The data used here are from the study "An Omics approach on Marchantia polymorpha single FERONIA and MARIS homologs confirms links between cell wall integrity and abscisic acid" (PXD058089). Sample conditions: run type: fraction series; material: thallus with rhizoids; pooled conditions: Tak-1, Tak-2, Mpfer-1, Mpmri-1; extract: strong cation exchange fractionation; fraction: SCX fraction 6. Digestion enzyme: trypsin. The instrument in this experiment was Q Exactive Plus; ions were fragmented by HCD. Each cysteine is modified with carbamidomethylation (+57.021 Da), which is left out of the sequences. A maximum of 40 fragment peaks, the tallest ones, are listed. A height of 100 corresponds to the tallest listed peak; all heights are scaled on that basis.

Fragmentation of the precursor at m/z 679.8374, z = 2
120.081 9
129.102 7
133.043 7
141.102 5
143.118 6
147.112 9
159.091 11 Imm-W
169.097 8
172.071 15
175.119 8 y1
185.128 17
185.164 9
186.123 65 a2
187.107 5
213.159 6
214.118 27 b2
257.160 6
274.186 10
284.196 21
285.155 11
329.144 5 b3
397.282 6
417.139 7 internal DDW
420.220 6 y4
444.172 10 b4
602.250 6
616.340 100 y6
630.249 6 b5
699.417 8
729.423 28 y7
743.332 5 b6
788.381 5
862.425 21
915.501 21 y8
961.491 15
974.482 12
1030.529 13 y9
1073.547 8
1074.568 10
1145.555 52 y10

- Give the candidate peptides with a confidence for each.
  NVDDWLPVTGSR - 99%

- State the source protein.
  Amino acid transporter transmembrane domain-containing protein (AXG93_3457s1440, A0A176VZK5), residues 195 to 206 (not unique: other genes encoding it, 1).

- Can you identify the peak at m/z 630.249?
  You are looking at b5 at m/z 630.249, which corresponds to the first 5 residues (NVDDW), charge 1+.